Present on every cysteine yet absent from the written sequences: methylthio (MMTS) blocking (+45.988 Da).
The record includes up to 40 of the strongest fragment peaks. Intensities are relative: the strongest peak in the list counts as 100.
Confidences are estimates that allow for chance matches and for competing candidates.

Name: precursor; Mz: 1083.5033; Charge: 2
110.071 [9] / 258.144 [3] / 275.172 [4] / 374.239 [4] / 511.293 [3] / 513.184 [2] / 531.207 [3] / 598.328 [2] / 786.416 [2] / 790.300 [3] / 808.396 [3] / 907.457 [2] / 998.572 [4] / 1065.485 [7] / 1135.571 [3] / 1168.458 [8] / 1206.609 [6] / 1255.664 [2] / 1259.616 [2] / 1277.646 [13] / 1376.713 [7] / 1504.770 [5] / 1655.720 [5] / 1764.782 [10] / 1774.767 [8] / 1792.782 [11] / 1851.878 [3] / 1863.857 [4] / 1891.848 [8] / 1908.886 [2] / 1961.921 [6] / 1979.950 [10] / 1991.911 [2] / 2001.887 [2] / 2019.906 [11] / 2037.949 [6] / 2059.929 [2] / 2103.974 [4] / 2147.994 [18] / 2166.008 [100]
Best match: ADQDTMQVAADIVTSSHVQK, carrying a sodium ion in place of a proton (+21.982 Da) at an undetermined site (0.90)
Protein match: Vitellogenin (EOD39_12989, A0A662YPP2)
Precursor neutral mass: 2164.992 Da
Peak annotations:
ion	m/z
Imm-H	110.071
y2-NH3	258.144
y2	275.172
y3	374.239
y4	511.293
b5	531.207
y5	598.328
y7	786.416
b7	790.300
y9	998.572
y10	1135.571
b11	1168.458
y11	1206.609
y12	1277.646
y13	1376.713
y14	1504.770
b16	1655.720
a17	1764.782
b17-H2O	1774.767
b17	1792.782
y17	1851.878
a18	1863.857
b18	1891.848
y18-H2O	1961.921
y18	1979.950
a19	1991.911
b19-H2O	2001.887
b19	2019.906
precursor	2166.008

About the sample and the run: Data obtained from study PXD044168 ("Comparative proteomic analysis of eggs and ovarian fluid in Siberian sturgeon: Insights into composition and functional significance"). Source organism: Acipenser baerii. enzyme=trypsin. Measured on Orbitrap Exploris 480.